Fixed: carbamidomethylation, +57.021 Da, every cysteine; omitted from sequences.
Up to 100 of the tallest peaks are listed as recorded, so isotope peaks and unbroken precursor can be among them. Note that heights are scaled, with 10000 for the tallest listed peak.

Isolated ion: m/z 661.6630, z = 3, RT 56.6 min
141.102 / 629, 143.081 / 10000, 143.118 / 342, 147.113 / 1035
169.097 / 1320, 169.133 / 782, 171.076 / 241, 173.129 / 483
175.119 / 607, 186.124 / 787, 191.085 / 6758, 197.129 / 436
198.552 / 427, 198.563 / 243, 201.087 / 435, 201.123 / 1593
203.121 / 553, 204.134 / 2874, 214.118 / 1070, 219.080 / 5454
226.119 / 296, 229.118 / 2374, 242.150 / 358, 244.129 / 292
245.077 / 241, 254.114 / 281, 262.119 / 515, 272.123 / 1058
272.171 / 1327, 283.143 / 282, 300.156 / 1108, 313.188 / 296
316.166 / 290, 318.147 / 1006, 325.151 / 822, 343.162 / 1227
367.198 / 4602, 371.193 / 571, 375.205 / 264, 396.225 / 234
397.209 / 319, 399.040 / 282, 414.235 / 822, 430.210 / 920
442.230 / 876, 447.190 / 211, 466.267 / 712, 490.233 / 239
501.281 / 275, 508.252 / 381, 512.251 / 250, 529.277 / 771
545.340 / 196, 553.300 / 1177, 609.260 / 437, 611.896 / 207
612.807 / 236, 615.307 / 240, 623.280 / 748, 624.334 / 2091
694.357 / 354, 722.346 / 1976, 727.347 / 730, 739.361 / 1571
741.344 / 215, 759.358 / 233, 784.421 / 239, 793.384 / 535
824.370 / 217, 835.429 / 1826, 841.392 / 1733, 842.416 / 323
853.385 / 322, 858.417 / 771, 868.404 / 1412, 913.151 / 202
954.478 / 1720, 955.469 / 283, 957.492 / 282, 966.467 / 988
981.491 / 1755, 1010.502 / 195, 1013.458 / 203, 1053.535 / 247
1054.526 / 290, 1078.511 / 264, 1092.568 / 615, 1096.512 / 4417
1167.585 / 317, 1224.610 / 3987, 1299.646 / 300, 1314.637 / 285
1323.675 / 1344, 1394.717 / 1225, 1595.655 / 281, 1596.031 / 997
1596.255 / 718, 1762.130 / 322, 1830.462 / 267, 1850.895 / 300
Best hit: SMVEAAAVKDLEDASVYGK
Match confidence: 0.99
Mods: none | Elemental formula: C85H139N21O31S | Monoisotopic mass: 1981.9667 Da | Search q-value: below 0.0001 | Protein's organism: Schistosoma mansoni | Precursor neutral mass: 1981.967 Da
Annotation: int(AA) = 143.081; a2 = 191.085; b2 = 219.080; y3 = 367.198; y10 = 1096.512; y11 = 1224.610; y2 = 204.134; int(VE) = 229.118; y6 = 624.334; y9 = 981.491; int(VE-28) = 201.123; y7 = 739.361; y8 = 868.404; y12 = 1323.675; int(EAAA) = 343.162; y13 = 1394.717; y5 = 553.300; int(VEA) = 300.156; int(AAA) = 214.118; int(EAA) = 272.123; y1 = 147.113; b3 = 318.147; int(AVKD) = 414.235; y2-18 = 186.124; y4 = 466.267; int(VEAA) = 371.193; int(EA) = 201.087; int(AAAV) = 313.188; int(KD) = 244.129; int(EAA-18) = 254.114; y10-18 = 1078.511; int(ED) = 245.077; y11^2+ = 612.807; b4 = 447.190
Apparently also in the isolation window: LAGHEDVIMPVPAFNVINGGSHAGNK [z=4] - b3 = 242.150; b5 = 508.252; b6 = 623.280; b7 = 722.346; y8 = 727.347; b8 = 835.429; y9 = 841.392; y10 = 954.478; b9 = 966.467; y12 = 1167.585

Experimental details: Origin (species): Schistosoma mansoni. The sample: material: esophageal fragment; time: adult, 45 days after mouse infection. The peptides come from proteins digested with trypsin.